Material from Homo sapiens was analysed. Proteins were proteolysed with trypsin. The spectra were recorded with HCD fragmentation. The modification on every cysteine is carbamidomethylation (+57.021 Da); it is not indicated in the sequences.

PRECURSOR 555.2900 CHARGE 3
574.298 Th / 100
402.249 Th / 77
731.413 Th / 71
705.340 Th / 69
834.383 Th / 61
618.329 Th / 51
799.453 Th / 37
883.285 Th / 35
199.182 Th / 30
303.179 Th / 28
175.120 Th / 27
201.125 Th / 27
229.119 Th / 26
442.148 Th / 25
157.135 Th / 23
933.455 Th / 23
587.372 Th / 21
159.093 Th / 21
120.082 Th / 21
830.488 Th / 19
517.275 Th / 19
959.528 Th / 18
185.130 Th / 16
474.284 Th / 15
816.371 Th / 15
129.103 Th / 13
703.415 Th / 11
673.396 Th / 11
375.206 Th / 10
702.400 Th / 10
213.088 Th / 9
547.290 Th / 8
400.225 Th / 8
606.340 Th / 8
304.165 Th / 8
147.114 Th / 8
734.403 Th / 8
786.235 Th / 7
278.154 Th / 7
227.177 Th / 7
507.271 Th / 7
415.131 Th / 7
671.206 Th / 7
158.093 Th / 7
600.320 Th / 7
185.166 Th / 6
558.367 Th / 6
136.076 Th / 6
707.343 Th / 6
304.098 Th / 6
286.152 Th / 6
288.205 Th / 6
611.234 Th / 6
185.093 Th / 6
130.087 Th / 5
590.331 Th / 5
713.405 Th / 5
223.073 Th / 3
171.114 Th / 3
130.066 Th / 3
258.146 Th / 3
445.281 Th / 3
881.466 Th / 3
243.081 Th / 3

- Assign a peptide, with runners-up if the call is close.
  DKGVFAIVEMGDVGAR - very strong, 99%

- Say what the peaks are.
  120.082,imm(F)
157.135,internal AI-CO
158.093,y1-NH3
175.120,y1
185.130,internal AI
201.125,internal VE-CO
229.119,internal VE
286.152,y3-NH3
303.179,y3
304.098,internal MGD
304.165,internal GVF
375.206,internal GVFA
400.225,b4
402.249,y4
517.275,y5
547.290,b5
574.298,y6
590.331,a6
600.320,b6-H2O
618.329,b6
703.415,a7
705.340,y7
713.405,b7-H2O
731.413,b7
816.371,y8-H2O
830.488,b8
834.383,y8
933.455,y9
959.528,b9

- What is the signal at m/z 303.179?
  m/z 303.179 is labelled y3, which refers to the last 3 residues (GAR), charge 1+.

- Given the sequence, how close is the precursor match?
  Calculation gives m/z 555.2873, hence an error of +4.9 ppm.

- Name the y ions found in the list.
  y1, y3, y4, y5, y6, y7, y8 and y9.